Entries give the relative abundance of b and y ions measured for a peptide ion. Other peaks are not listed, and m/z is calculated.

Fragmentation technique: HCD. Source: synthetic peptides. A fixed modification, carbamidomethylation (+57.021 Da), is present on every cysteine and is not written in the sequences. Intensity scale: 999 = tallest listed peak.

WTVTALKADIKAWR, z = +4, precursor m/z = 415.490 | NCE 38
{432.235, 999} [y3]
{175.119, 609} [y1]
{560.330, 500} [y4]
{859.478, 460} [y7]
{673.414, 270} [y5]
{788.441, 230} [y6]
{361.198, 200} [y2]
{494.290, 190} [y8²⁺]
{987.573, 150} [y8]
{280.669, 90} [y4²⁺]
{430.243, 90} [y7²⁺]
{337.211, 80} [y5²⁺]
{636.875, 70} [y11²⁺]
{550.832, 60} [y9²⁺]
{586.351, 50} [y10²⁺]
{1100.657, 40} [y9]
{394.724, 20} [y6²⁺]
{800.466, 20} [b7]

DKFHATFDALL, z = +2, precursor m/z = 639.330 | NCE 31
{517.241, 999} [b9²⁺]
{1033.474, 879} [b9]
{245.186, 370} [y2]
{481.722, 350} [b8²⁺]
{573.783, 300} [b10²⁺]
{132.102, 270} [y1]
{1146.558, 180} [b10]
{962.437, 170} [b8]
{528.257, 110} [b4]
{599.294, 100} [b5]
{700.341, 70} [b6]
{847.410, 60} [b7]
{244.129, 40} [b2]
{300.150, 40} [b5²⁺]
{424.208, 40} [b7²⁺]
{391.198, 20} [b3]
{350.674, 10} [b6²⁺]

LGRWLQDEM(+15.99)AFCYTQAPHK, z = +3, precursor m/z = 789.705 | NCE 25
{1004.462, 999} [y8]
{844.431, 939} [y7]
{381.224, 519} [y3]
{681.368, 509} [y6]
{1151.530, 509} [y9]
{608.793, 450} [b10²⁺]
{1216.578, 430} [b10]
{754.436, 350} [b6]
{573.274, 310} [b9²⁺]
{998.505, 300} [b8]
{1222.567, 290} [y10]
{1363.646, 230} [b11]
{147.113, 220} [y1]
{452.262, 210} [y4]
{576.269, 210} [y9²⁺]
{502.735, 200} [y8²⁺]
{580.320, 190} [y5]
{762.342, 180} [b12²⁺]
{869.463, 180} [b7]
{499.756, 150} [b8²⁺]
{626.377, 150} [b5]
{993.945, 150} [b16²⁺]
{611.787, 130} [y10²⁺]
{1145.541, 130} [b9]

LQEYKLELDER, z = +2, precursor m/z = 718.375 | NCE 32
{304.162, 999} [y2]
{774.399, 559} [y6]
{242.150, 509} [b2]
{1194.600, 440} [y9]
{1065.557, 340} [y8]
{902.494, 330} [y7]
{371.193, 320} [b3]
{661.315, 300} [y5]
{175.119, 170} [y1]
{532.273, 140} [y4]
{661.833, 100} [y10²⁺]
{533.282, 80} [y8²⁺]
{1132.589, 80} [b9]
{419.188, 60} [y3]
{534.256, 60} [b4]
{597.804, 60} [y9²⁺]
{451.751, 40} [y7²⁺]
{904.477, 40} [b7]
{1322.659, 20} [y10]
{1017.562, 10} [b8]

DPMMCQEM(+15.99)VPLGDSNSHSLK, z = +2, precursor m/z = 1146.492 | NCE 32
{1154.580, 999} [y11]
{344.127, 280} [b3]
{892.300, 180} [b7]
{944.443, 170} [y9]
{475.168, 140} [b4]
{772.395, 140} [y7]
{1253.648, 120} [y12]
{1039.335, 100} [b8]
{484.288, 90} [y4]
{635.199, 90} [b5]
{1400.684, 90} [y13]
{213.087, 70} [b2]
{763.257, 70} [b6]
{1057.527, 70} [y10]
{347.229, 60} [y3]
{571.320, 60} [y5]
{1138.404, 60} [b9]

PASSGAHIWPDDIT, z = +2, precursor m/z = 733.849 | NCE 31
{617.778, 999} [b12²⁺]
{907.442, 739} [b9]
{721.363, 619} [b8]
{1234.549, 500} [b12]
{608.279, 400} [b7]
{560.256, 370} [y5]
{169.097, 240} [b2]
{746.336, 200} [y6]
{120.066, 160} [y1]
{256.129, 110} [b3]
{233.150, 90} [y2]
{454.225, 90} [b9²⁺]
{471.220, 60} [b6]
{1298.601, 60} [y12]
{502.751, 50} [b10²⁺]
{674.320, 50} [b13²⁺]
{343.161, 40} [b4]
{361.185, 40} [b8²⁺]
{996.479, 30} [y8]
{1004.495, 30} [b10]
{1119.522, 30} [b11]
{1211.569, 30} [y11]

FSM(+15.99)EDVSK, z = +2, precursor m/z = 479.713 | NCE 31
{811.350, 999} [y7]
{724.318, 629} [y6]
{577.283, 350} [y5]
{234.145, 290} [y2]
{235.108, 230} [b2]
{406.179, 230} [y7²⁺]
{333.213, 200} [y3]
{147.113, 140} [y1]
{448.240, 140} [y4]
{362.663, 90} [y6²⁺]
{626.213, 50} [b5]
{382.143, 20} [b3]
{511.186, 10} [b4]

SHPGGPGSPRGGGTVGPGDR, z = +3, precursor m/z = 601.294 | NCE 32
{789.393, 999} [y18²⁺]
{225.098, 410} [b2]
{740.866, 60} [y17²⁺]
{175.119, 30} [y1]
{712.355, 30} [y16²⁺]
{683.845, 20} [y15²⁺]

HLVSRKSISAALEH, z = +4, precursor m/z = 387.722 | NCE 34
{156.077, 999} [y1]
{251.150, 230} [b2]
{285.119, 160} [y2]
{469.241, 150} [y4]
{398.203, 130} [y3]
{404.743, 60} [b7²⁺]
{235.124, 50} [y4²⁺]
{361.227, 40} [b6²⁺]
{461.285, 40} [b8²⁺]
{504.801, 30} [b9²⁺]
{540.278, 30} [y5]
{297.180, 10} [b5²⁺]
{336.870, 10} [b9³⁺]
{350.219, 10} [b3]
{360.549, 10} [b10³⁺]
{575.838, 10} [b11²⁺]
{593.352, 10} [b5]
{627.310, 10} [y6]

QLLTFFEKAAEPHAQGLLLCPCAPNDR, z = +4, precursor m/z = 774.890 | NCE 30
{829.362, 999} [y7]
{415.185, 450} [y7²⁺]
{501.242, 270} [y4]
{998.039, 240} [b18²⁺]
{572.279, 170} [y5]
{941.497, 150} [b17²⁺]
{732.309, 130} [y6]
{1054.581, 110} [b19²⁺]
{495.200, 100} [y8²⁺]
{175.119, 80} [y1]
{242.150, 70} [b2]
{1149.630, 50} [b10]
{1278.673, 50} [b11]
{355.234, 40} [b3]
{884.954, 40} [b16²⁺]
{1134.596, 40} [b20²⁺]
{251.124, 30} [y4²⁺]
{856.444, 30} [b15²⁺]
{1102.477, 30} [y9]
{628.000, 20} [b17³⁺]
{879.461, 20} [b7]
{952.470, 20} [y25³⁺]